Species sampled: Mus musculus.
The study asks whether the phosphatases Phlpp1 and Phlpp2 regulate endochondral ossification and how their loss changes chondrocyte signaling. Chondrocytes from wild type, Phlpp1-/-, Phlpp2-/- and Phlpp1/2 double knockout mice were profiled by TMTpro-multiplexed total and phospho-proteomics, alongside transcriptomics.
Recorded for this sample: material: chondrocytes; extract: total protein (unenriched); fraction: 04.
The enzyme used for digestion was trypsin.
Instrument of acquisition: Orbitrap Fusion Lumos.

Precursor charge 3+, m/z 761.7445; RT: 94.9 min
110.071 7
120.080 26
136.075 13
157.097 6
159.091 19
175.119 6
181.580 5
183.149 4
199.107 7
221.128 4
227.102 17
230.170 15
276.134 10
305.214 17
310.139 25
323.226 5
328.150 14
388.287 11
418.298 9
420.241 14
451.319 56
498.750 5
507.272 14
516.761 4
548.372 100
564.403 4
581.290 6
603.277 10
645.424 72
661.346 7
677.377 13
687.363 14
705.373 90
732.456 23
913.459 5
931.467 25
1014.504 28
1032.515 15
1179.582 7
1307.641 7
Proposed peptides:
  [TMTpro]-DSPTPETFQMLSPPK[TMTpro] (0.99)
Formula: C90[13C]14H165N19[15N]4O31S
Calculated monoisotopic mass: 2282.2114 Da
Precursor error: +0.1 ppm
Intensity explained: 82%
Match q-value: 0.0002
Source protein: procollagen-lysine 5-dioxygenase (Plod2, E9Q718)
Protein's organism: Mus musculus
Measured neutral mass: 2282.212 Da
Residues whose order the peaks leave open: P3-T4, P5-E6, M10-L11
Annotation: 120.080 is immonium F, 199.107 is int. PT, 227.102 is int. PE, 276.134 is int. FQ, 305.214 is tag ion, 310.139 is int. TPE-H2O, 328.150 is int. TPE, 420.241 is b1, 451.319 is y1, 507.272 is b2, 548.372 is y2, 603.277 is int. PETFQ, 645.424 is y3, 677.377 is a4, 687.363 is b4-H2O, 705.373 is b4, 732.456 is y4, 913.459 is b6-H2O, 931.467 is b6, 1014.504 is b7-H2O, 1032.515 is b7, 1179.582 is b8, 1307.641 is b9